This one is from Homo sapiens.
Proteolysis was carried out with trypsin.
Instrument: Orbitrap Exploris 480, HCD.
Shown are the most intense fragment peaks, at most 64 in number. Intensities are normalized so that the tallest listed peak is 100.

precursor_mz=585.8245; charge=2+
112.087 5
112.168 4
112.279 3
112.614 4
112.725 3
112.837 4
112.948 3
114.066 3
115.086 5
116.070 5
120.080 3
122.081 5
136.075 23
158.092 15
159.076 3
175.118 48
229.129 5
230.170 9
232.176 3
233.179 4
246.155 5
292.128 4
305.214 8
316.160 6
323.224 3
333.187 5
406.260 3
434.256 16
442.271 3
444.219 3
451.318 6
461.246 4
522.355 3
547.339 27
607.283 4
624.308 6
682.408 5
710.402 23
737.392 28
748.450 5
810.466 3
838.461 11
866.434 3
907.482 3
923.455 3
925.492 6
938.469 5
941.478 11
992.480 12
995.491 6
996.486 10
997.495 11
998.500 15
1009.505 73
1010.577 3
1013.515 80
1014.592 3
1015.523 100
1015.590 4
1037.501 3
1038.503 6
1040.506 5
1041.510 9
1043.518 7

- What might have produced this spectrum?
  [+304.2071]-ELYQSAR
Match confidence: high
Not ruled out: none in contention

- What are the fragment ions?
  immonium R-NH3	112.09
immonium Y	136.08
y1-NH3	158.09
y1	175.12
y2-NH3	229.13
y2	246.16
tag ion	305.21
y3-NH3	316.16
y3	333.19
a1	406.26
b1	434.26
y4-NH3	444.22
y4	461.25
b2	547.34
y5-NH3	607.28
y5	624.31
a3	682.41
b3	710.40
y6	737.39
a4	810.47
b4	838.46
b5-H2O	907.48
b5	925.49

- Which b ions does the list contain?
  b1, b2, b3, b4 and b5.

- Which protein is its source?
  Extracellular sulfatase Sulf-1 (SULF1, Q8IWU6), residues 631 to 637.

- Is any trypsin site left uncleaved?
  No site was missed.

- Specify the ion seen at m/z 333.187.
  That's y3 at m/z 333.187, in other words the last 3 residues (SAR), charge 1+.